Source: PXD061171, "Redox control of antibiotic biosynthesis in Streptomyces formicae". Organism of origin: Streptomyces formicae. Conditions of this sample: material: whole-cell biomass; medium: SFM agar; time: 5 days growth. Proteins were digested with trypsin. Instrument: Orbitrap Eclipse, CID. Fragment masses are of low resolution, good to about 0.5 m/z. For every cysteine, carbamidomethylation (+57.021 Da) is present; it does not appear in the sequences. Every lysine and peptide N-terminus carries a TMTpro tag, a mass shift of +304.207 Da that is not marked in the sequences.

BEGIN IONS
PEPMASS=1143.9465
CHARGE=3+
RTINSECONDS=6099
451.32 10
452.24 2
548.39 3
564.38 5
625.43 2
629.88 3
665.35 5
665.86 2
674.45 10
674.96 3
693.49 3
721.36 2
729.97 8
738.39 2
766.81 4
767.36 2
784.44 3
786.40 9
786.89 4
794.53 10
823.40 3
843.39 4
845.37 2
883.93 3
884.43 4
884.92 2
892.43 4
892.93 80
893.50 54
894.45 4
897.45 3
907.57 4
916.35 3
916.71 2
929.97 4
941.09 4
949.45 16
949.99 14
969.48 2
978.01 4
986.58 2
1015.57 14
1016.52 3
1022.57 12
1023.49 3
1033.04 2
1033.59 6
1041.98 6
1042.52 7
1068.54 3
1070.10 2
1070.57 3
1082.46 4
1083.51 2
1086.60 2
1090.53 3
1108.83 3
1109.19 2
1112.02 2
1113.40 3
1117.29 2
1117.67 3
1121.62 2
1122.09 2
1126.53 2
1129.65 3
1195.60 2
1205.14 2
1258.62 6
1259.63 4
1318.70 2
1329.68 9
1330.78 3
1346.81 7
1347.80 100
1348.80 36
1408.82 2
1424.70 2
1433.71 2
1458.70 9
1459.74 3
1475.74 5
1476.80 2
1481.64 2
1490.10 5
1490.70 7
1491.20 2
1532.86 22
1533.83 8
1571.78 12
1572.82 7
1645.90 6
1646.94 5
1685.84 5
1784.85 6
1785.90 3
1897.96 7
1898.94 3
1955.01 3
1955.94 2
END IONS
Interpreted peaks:
  451.32 y1 +K
  564.38 y2 +L
  693.49 y3 +E
  794.53 y4 +T
  907.57 y5 +I
  1022.57 y6 +D
  1121.62 y7 +V
  1347.80 y9 +PE
  674.45 y9^2+
  1475.74 y10 +Q
  1532.86 y11 +G
  1645.90 y12 +L
  823.40 y12^2+
  929.97 y14^2+ +NV
  986.58 y15^2+ +L
  1086.60 y17^2+ +AE
  845.37 b4
  1015.57 b6 +AV
  1129.65 b7 +N
  1258.62 b8 +E
  1329.68 b9 +A
  1458.70 b10 +E
  729.97 b10^2+
  1571.78 b11 +L
  786.40 b11^2+
  1685.84 b12 +N
  843.39 b12^2+
  1784.85 b13 +V
  892.93 b13^2+
  1897.96 b14 +L
  949.45 b14^2+
  1955.01 b15 +G
  1090.53 b17^2+ +QP
  1318.70 b21^2+
  1433.71 b23^2+ +TE
  883.93 b13-H2O^2+
  1016.52 b6 iso1
  1023.49 y6 iso1
  1259.63 b8 iso1
  1348.80 y9 iso1
  1459.74 b10 iso1
  1476.80 y10 iso1
  1533.83 y11 iso1
  1572.82 b11 iso1
  1646.94 y12 iso1
  1785.90 b13 iso1
  1898.94 b14 iso1
  1955.94 b15 iso1
Proposed peptide: FYTEAVNEAELNVLGQPEVDITELK
Match probability: 99%
Calculated mass: 3428.8212 Da | Mass error: -1.0 ppm | Backbone bonds with an ion: 20 of 24 | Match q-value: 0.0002 | Protein match: Trigger factor (tig, A0A291Q7S0) | Organism: Streptomyces formicae | Stretches of unproven order: F1-E4, A5-V6